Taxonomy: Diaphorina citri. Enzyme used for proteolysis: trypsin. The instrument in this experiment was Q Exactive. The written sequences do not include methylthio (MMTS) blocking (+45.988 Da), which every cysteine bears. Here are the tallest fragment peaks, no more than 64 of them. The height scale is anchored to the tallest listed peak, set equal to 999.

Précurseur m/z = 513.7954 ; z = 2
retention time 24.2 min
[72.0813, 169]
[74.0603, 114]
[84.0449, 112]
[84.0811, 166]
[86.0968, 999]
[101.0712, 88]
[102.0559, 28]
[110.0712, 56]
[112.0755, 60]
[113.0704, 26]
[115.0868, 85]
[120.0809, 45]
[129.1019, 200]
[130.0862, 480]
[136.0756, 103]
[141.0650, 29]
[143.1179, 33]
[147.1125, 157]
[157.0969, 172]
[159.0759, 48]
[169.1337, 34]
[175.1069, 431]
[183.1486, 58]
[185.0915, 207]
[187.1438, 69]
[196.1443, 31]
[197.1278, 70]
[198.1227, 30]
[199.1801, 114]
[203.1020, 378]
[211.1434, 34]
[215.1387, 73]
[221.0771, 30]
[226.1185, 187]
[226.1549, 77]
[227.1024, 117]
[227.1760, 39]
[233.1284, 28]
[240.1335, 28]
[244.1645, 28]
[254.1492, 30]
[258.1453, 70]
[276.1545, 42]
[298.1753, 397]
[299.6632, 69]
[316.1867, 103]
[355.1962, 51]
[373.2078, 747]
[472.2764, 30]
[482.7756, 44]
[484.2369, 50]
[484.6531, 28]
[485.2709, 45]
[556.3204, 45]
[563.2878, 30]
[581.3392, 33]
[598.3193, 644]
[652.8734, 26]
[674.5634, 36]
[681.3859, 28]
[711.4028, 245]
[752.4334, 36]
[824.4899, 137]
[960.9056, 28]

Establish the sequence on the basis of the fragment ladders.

Precursor m/z 513.7954 at 2+ works out to 1025.576 Da neutral mass.

y ladder as read from the C-terminus, with water plus a proton (19.018) as the base:
y1 147.1125: +128.0947 = K
y2 276.1545: +129.0420 = E
y3 373.2078: +97.0533 = P
y5 598.3193: +225.1115 = a gap that could be P + Q
y6 711.4028: +113.0835 = L/I
y7 824.4899: +113.0871 = L/I
Spacing between the final y ion and MH+: 202.09 = a gap that could be A + M, or T + T

Reading the b ions from the N-terminus, with a proton (1.007) as the start:
b2 203.1020: +202.0947 = a gap that could be A + M, or T + T
b3 316.1867: +113.0847 = L/I

That gives (202.0947 Da)LL(225.1115 Da)PEK; these steps do not settle the rest. Read L as L or I.

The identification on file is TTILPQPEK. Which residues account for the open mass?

202.0947 Da is TT, whose residues add up to 202.095.
225.1115 Da is PQ, whose residues add up to 225.111.
Its calculated mass is 1025.576 Da, and the precursor gives 1025.576.

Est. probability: 0.99
Fragment ions:
ion	m/z
y1	147.1125
y2	276.1545
y3	373.2078
y5	598.3193
y5(2+)	299.6632
y6	711.4028
y7	824.4899
b2	203.1020
b3	316.1867
y1-18	129.1019
y1-17	130.0862
y2-18	258.1453
y3-18	355.1962
y4-17	484.2369
b2-18	185.0915
b3-18	298.1753
a1	74.0603
a2	175.1069
int LP-28	183.1486
int TI-28	187.1438
int TI-18	197.1278
int PQ-28	198.1227
int IL-28	199.1801
int LP	211.1434
int TI	215.1387
int PQ	226.1185
int PE	227.1024
int IL	227.1760
imm. E-18	84.0449
imm. K-17	84.0811
imm. L/I	86.0968
imm. Q	101.0712
imm. E	102.0559